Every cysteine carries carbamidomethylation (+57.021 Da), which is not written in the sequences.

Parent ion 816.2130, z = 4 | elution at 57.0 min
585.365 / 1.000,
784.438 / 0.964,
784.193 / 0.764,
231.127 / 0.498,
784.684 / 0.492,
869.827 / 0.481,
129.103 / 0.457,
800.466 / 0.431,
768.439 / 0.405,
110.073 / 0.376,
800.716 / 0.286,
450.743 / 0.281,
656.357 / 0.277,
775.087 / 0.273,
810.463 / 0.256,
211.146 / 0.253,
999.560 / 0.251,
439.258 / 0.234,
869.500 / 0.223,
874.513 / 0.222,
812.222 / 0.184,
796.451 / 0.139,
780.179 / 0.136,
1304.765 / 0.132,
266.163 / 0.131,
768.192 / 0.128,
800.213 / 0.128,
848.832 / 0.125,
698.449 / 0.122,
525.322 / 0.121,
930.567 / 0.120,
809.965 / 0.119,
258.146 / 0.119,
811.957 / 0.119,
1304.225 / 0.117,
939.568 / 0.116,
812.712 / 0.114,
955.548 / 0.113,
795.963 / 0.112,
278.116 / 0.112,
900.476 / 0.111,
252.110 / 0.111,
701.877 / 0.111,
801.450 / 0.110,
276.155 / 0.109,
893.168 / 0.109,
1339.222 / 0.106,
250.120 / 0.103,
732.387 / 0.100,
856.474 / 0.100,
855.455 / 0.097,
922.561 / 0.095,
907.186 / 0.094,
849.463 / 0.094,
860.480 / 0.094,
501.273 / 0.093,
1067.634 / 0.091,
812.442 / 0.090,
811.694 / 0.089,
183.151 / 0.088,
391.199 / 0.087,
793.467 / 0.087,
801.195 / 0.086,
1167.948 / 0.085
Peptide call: KHNYLPFIM[+15.9949]ELLKTLAEHQQLIPLVEK
ID confidence: fairly confident, 90%
Runners-up: none found
PTMs: oxidation on M9 | Molecular formula: C152H245N37O40S | Calculated monoisotopic mass: 3260.7995 Da | Mass error: +7.2 ppm | Backbone bonds with an ion: 12 of 26 | From protein: Ubiquitin carboxyl-terminal hydrolase isozyme L5 (UCHL5, Q9Y5K5) | Location: 289-315 | Taxon: Homo sapiens | Measured neutral mass: 3260.823 Da
Annotated peaks: 276.16 y(2) +EK, 585.37 y(5) +PLV, 698.45 y(6) +I, 1067.63 y(9) +QQL, 809.97 y(14)^2, 930.57 y(16)^2 +LK, 869.50 y(22)^3, 907.19 y(23)^3 +L, 999.56 y(25)^3 +NY, 784.19 y(26)^4 +H, 266.16 b(2) +KH, 656.36 b(5) +NYL, 900.48 b(7) +PF, 450.74 b(7)^2, 701.88 b(11)^2, 732.39 b(18)^3, 775.09 b(19)^3 +Q, 855.46 b(21)^3 +QL, 1339.22 b(22)^2 +I, 893.17 b(22)^3, 129.10 y(1)-18, 258.15 y(2)-18, 922.56 y(8)-17, 525.32 y(9)-18^2, 801.45 y(14)-17^2, 800.21 precursor-64^4, 811.69 precursor-18^4, 811.96 precursor-17^4, 391.20 internal NYL, 439.26 internal PLVE, 110.07 H immonium, 784.44 y(26)^4 iso1, 784.68 y(26)^4 iso2, 800.47 precursor-64^4 iso1, 800.72 precursor-64^4 iso2, 869.83 y(22)^3 iso1

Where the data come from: Biological source: Homo sapiens. Proteins were cut into peptides with trypsin. Note that fragmentation was by HCD.